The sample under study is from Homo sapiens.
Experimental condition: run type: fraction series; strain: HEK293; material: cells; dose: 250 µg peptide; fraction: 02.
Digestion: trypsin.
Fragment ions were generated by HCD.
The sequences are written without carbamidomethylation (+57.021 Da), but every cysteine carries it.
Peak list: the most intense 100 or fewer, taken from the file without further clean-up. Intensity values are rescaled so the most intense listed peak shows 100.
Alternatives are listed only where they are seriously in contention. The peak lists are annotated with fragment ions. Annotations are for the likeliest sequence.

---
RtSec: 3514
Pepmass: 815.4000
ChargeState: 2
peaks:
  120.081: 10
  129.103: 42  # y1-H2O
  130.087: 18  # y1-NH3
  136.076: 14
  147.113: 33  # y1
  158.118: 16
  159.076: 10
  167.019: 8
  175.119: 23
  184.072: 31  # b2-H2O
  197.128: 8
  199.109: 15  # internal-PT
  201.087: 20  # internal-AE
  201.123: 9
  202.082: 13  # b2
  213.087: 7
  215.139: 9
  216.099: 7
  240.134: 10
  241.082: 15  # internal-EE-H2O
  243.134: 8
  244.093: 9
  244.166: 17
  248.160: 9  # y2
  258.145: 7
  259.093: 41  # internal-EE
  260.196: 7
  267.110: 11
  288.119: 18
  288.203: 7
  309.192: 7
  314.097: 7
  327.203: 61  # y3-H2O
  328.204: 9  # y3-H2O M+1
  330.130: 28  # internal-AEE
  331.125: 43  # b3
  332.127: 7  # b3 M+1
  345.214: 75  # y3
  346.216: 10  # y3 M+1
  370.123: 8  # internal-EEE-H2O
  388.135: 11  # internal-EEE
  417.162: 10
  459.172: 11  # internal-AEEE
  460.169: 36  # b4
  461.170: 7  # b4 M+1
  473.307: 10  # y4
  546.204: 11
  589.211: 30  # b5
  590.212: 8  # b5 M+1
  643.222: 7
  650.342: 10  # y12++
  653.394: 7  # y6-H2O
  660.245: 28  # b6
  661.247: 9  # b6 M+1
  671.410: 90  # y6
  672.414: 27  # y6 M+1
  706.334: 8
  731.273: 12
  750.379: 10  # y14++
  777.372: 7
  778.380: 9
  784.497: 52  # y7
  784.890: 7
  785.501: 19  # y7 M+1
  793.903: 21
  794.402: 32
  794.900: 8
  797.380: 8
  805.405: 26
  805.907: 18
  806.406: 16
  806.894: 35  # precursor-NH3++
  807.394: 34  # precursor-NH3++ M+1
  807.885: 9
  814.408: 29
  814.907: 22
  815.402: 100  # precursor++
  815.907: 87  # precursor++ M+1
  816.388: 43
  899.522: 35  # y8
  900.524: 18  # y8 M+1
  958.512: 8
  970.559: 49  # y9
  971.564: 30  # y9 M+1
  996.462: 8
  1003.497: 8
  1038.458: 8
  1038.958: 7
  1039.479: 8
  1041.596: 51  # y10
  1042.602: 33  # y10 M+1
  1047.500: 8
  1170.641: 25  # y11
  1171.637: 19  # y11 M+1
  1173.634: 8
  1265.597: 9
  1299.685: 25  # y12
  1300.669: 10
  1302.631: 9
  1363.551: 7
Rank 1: [+43.0058]-SAEEEAADLPTKPTK (confident)
Mods: carbamylation on the N-terminus
Molecular formula: C68H112N18O28
Calculated monoisotopic mass: 1628.7893 Da
Mass error: -2.4 ppm
Cleavages seen: 13 of 14
Protein: PEST proteolytic signal-containing nuclear protein (PCNP, Q8WW12)
Taxon: Homo sapiens
Precursor neutral mass: 1628.785 Da
Order not fixed by the main ion series: P10-T11